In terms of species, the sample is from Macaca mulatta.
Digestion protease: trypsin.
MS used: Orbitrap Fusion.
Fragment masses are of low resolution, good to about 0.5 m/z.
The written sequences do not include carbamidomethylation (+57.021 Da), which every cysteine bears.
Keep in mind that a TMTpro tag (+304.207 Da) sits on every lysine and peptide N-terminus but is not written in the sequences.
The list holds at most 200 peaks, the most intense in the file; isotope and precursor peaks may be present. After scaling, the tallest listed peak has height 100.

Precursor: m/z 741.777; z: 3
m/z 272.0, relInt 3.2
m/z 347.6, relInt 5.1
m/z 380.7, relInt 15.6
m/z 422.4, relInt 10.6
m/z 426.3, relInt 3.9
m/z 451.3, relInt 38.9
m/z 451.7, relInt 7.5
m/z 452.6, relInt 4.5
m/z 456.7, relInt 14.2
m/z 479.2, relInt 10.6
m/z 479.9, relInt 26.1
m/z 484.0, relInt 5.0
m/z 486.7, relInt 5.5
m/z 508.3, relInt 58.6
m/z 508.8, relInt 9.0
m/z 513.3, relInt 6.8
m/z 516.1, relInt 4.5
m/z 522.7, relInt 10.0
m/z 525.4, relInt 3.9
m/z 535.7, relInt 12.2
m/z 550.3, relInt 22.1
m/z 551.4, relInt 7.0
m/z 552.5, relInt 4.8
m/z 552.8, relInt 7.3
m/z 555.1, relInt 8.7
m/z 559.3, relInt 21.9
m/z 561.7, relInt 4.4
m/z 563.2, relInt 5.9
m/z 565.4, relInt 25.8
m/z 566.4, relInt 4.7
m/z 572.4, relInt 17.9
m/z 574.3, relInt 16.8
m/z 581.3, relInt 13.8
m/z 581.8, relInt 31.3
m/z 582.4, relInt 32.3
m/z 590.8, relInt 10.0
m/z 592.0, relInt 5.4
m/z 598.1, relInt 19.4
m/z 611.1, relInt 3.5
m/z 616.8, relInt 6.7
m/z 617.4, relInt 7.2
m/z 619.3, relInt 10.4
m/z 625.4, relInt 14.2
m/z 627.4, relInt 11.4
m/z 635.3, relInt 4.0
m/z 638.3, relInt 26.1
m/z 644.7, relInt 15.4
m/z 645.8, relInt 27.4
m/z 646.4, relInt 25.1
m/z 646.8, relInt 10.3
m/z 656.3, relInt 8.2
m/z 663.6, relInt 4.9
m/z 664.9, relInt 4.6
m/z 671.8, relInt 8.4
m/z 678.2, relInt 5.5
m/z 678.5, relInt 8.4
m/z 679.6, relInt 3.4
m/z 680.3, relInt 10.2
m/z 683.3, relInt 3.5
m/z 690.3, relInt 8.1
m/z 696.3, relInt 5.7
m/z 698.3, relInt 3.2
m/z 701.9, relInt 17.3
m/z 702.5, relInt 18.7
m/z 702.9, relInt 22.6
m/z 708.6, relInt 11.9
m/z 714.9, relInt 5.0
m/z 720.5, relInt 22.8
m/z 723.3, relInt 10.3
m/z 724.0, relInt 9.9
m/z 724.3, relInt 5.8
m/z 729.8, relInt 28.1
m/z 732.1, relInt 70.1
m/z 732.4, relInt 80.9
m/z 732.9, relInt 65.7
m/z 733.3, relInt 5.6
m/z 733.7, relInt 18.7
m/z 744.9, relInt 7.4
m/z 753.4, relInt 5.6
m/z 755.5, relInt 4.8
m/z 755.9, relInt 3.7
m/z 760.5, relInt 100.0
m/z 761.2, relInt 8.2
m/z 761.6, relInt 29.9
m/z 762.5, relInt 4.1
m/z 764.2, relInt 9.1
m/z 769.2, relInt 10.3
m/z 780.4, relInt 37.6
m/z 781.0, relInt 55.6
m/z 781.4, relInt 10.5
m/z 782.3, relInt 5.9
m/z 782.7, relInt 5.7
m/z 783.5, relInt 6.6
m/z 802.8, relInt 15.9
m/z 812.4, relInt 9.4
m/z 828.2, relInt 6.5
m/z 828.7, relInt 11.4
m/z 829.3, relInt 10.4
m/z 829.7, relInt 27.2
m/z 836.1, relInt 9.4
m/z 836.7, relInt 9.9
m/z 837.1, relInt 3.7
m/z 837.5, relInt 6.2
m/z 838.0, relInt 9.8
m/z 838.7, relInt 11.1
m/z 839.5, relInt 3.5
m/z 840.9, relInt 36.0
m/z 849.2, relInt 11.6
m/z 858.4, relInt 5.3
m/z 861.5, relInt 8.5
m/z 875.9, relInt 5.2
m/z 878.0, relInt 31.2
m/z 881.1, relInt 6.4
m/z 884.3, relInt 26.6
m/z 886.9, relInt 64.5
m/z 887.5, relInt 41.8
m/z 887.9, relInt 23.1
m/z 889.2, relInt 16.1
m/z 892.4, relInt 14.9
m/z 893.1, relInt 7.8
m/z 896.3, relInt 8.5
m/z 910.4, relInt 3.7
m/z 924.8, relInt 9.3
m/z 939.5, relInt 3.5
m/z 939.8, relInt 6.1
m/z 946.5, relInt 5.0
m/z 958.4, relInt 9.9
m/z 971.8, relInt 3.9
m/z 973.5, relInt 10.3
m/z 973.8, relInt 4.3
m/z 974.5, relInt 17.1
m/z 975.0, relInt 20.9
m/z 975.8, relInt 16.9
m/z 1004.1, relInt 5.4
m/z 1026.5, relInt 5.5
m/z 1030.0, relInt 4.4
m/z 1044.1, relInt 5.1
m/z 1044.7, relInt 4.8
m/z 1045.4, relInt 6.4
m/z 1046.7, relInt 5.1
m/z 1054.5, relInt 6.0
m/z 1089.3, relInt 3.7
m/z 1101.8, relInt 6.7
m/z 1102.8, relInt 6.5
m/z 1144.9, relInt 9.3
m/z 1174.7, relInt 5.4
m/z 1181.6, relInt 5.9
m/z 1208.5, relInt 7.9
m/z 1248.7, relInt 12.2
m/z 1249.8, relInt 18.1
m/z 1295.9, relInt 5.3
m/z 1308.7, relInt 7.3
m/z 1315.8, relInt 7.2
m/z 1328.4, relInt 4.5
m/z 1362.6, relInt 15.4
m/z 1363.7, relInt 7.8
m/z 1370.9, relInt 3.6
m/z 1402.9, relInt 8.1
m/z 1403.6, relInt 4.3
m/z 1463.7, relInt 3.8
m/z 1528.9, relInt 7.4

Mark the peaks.
y4 760.5, b11^2 732.4, b14^2 886.9, b12^2 781.0, y1 451.3, b14-H2O^2 878.0, y3-NH3 646.4, y2 550.3, b10 1362.6, b9 1248.7, b6 973.5, y8^2 590.8, y5 861.5, b10+i 1363.7, y3 663.6, b7 1044.7

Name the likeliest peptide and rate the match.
{"IPLDMVAGFNTPLVK": "99%"}

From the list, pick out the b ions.
b6, b7, b9, b10, b11, b12 and b14.

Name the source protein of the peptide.
BPI fold-containing family B member 1 (BPIFB1, A0A5F8A3R2), residues 159 to 173; number of other genes with the same peptide: 1.

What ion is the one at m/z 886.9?
For m/z 886.9, the assignment is b14^2: the first 14 residues (IPLDMVAGFNTPLV), charge 2+.